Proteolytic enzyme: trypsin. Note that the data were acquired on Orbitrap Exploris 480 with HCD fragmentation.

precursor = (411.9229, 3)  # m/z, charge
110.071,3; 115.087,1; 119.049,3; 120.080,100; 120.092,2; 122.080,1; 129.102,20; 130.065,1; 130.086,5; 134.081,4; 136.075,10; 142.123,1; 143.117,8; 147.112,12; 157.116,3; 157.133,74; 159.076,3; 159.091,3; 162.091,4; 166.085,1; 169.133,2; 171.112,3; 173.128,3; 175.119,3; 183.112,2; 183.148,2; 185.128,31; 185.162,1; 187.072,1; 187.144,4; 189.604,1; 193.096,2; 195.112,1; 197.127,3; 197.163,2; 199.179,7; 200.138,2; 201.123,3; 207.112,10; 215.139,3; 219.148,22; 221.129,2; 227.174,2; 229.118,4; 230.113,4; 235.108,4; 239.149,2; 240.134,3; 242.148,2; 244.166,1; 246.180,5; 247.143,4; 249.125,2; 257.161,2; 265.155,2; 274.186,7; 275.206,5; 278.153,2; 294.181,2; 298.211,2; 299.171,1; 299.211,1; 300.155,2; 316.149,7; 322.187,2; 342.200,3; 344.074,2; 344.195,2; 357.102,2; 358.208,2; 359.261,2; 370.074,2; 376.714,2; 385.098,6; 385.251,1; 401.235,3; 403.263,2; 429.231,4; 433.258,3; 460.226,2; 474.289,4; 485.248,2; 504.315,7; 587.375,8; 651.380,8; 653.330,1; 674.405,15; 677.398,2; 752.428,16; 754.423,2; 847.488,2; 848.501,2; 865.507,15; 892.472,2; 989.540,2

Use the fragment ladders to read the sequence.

Taking the precursor at m/z 411.9229 with its charge of 3+, we get a neutral mass of 1232.747 Da.

y series, C-terminal residue first, counted from water plus a proton (19.018):
y1 147.112: +128.094 = K
y2 275.206: +128.094 = K
y3 403.263: +128.057 = Q
y4 504.315: +101.052 = T
y5 651.380: +147.065 = F
y6 752.428: +101.048 = T
y7 865.507: +113.079 = L/I
Beyond the last y ion, up to the whole peptide (MH+): 368.25 = a gap (residues unknown)

Together the steps give [368.25 Da]LTFTQKK, with each open stretch written as its mass. Leu and Ile weigh the same, so both are written L.

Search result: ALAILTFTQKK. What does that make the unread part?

368.25 Da is ALAI, whose residues add up to 368.242.
Calculated mass 1232.749 Da; observed 1232.747 Da.

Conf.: 0.99
Annotated peaks: {"Imm-F": 120.080, "y(1)-18": 129.102, "y(1)-17": 130.086, "y(1)": 147.112, "a(2)": 157.133, "b(2)": 185.128, "int LT-28": 187.144, "int LT-18": 197.127, "int IL-28": 199.179, "int LT": 215.139, "int IL": 227.174, "int TQ": 230.113, "int QK": 257.161, "y(2)": 275.206, "int LAI": 298.211, "int TQK": 358.208, "y(6)^2": 376.714, "y(3)-18": 385.251, "y(3)": 403.263, "y(7)^2": 433.258, "y(4)": 504.315, "y(5)": 651.380, "y(6)": 752.428, "y(7)-18": 847.488, "y(7)": 865.507}